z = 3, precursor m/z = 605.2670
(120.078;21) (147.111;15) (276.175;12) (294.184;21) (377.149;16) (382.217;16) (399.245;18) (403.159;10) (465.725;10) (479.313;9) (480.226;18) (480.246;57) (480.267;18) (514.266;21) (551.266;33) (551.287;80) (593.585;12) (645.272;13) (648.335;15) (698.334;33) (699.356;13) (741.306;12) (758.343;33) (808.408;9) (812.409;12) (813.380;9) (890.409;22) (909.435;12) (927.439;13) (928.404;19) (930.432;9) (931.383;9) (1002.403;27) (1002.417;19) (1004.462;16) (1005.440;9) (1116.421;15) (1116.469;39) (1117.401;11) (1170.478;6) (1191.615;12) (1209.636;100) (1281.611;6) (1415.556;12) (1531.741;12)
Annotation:
ion	m/z
imm F	120.078
y1	147.111
y2-H2O	276.175
y2	294.184
internal DNF	377.149
b4-NH3	382.217
b4	399.245
y4	480.246
b5	514.266
y5	551.287
b7-NH3	741.306
b7	758.343
y7	812.409
y8	927.439
b9	1002.403
b10	1116.469
y12	1415.556
Sequence: GKNVDEDEDNFAGEFK - confident
Molecular formula: C77H112N20O31 | Theoretical neutral mass: 1812.7802 Da | Precursor mass error: -0.6 ppm | Bonds covered: 10 of 15 | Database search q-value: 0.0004 | Observed mass: 1812.779 Da

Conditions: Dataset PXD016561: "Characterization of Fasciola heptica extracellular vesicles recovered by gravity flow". Species of origin: Fasciola hepatica. Sample details: material: extracellular vesicles from excretory-secretory products; time: adult stage, 5 h culture; extract: gravity flow dialysis isolation. Proteolysis: trypsin.